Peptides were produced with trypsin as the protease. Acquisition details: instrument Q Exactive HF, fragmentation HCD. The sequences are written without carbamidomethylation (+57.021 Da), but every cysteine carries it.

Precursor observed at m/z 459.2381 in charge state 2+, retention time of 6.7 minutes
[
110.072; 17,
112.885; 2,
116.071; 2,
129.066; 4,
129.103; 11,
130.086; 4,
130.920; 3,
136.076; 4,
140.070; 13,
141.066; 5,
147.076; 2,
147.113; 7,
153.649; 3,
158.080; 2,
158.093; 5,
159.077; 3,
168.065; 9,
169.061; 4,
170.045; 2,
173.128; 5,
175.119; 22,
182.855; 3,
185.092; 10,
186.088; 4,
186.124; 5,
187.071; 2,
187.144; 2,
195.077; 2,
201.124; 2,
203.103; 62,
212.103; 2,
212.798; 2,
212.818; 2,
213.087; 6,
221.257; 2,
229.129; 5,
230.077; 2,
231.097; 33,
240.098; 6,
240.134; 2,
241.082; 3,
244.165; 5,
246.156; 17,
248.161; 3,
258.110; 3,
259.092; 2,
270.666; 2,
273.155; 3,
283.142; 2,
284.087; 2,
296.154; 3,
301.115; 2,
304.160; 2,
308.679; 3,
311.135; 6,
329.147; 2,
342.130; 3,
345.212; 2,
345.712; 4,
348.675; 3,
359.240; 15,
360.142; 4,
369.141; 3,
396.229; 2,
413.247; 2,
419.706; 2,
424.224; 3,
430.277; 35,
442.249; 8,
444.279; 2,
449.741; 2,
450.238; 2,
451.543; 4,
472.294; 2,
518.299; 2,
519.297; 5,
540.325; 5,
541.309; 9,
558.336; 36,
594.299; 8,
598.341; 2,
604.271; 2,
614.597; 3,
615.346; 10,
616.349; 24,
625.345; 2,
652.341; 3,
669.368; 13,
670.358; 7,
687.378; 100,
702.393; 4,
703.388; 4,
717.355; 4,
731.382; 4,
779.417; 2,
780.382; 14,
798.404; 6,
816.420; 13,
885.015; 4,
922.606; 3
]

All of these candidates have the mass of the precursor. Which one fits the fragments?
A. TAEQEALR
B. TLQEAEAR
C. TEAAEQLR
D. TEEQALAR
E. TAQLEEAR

Choose D, TEEQALAR. Series b and y, matched ions: 5 for A, 3 for B, 7 for C, 9 for D and 3 for E.

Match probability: 0.99
Ion assignments: 687.378 [y6], 203.103 [a2], 558.336 [y5], 430.277 [y4], 231.097 [b2], 175.119 [y1], 246.156 [y2], 359.240 [y3], 816.420 [y7], 669.368 [y6-H2O], 541.309 [y5-NH3], 670.358 [y6-NH3], 311.135 [int. EQA-H2O], 213.087 [b2-H2O], 240.098 [int. EQ-H2O], 798.404 [y7-H2O], 158.093 [y1-NH3], 229.129 [y2-NH3], 360.142 [b3], 258.110 [int. EQ], 241.082 [int. EE-H2O], 342.130 [b3-H2O], 259.092 [int. EE], 329.147 [int. EQA], 413.247 [y4-NH3]